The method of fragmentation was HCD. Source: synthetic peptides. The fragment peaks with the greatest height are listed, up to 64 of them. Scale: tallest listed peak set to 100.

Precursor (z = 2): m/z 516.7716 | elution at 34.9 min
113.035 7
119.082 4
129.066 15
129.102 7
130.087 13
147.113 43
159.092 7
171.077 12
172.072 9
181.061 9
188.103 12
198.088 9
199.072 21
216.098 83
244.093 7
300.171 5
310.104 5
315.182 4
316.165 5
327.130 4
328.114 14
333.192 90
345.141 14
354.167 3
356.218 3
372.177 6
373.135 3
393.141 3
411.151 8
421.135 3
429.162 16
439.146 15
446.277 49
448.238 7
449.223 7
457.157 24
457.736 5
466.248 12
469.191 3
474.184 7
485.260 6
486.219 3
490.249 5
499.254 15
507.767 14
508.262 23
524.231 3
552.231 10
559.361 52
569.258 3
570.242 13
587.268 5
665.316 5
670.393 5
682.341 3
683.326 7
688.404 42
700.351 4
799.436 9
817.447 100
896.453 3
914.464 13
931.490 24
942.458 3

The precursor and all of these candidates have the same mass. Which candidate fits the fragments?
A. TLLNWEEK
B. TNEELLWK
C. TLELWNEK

B

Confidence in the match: very strong
Assigned peaks: 129.102 is y1-H2O+, 130.087 is y1-NH3+, 147.113 is y1+, 159.092 is imm. W, 188.103 is a2+, 198.088 is b2-H2O+, 199.072 is b2-NH3+, 216.098 is b2+, 244.093 is internal NE, 300.171 is internal LW, 315.182 is y2-H2O+, 316.165 is y2-NH3+, 327.130 is b3-H2O+, 328.114 is b3-NH3+, 333.192 is y2+, 345.141 is b3+, 354.167 is internal EEL-H2O, 356.218 is internal ELL, 372.177 is internal EEL, 373.135 is internal NEE, 446.277 is y3+, 457.157 is b4-NH3+, 457.736 is y7-NH3++, 466.248 is y7++, 474.184 is b4+, 485.260 is internal EELL, 486.219 is internal NEEL, 507.767 is parent-H2O++, 508.262 is parent-NH3++, 559.361 is y4+, 569.258 is b5-H2O+, 570.242 is b5-NH3+, 587.268 is b5+, 670.393 is y5-H2O+, 682.341 is b6-H2O+, 683.326 is b6-NH3+, 688.404 is y5+, 700.351 is b6+, 799.436 is y6-H2O+, 817.447 is y6+, 914.464 is y7-NH3+, 931.490 is y7+